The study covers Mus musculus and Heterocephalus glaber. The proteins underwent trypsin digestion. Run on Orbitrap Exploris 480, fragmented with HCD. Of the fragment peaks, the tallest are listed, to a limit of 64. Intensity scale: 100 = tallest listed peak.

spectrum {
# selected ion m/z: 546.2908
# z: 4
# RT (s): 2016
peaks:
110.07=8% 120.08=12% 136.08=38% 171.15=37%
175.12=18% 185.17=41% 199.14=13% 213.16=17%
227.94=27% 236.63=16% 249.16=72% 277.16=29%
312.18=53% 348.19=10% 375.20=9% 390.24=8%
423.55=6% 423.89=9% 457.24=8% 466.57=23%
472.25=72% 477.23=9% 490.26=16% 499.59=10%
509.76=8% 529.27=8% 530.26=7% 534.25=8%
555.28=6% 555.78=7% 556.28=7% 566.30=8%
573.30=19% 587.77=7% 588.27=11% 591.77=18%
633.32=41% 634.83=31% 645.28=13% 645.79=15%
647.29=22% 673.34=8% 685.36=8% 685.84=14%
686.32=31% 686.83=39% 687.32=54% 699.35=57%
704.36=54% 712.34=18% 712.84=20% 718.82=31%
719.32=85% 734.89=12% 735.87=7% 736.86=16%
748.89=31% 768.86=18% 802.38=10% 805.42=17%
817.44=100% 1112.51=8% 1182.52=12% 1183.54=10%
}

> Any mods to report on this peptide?
The answer is no.

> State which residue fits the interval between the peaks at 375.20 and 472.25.
Spacing 97.05 -> proline (P), residue mass 97.05.

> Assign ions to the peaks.
175.12 = y1 +R, 375.20 = y3 +AE, 472.25 = y4 +P, 236.63 = y4^2, 573.30 = y5 +T, 509.76 = b8^2, 566.30 = b9^2 +I, 634.83 = b10^2 +H, 423.55 = b10^3, 699.35 = b11^2 +E, 466.57 = b11^3, 748.89 = b12^2 +V, 499.59 = b12^3, 805.42 = b13^2 +L, 556.28 = y5-NH3, 110.07 = immonium H, 136.08 = immonium Y, 423.89 = b10^3 iso1

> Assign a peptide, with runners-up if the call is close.
AYREEVNRIHEVLTPAER (99%)

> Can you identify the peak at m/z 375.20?
The ion y3 gives the peak at m/z 375.20; it corresponds to the last 3 residues (AER), charge 1+.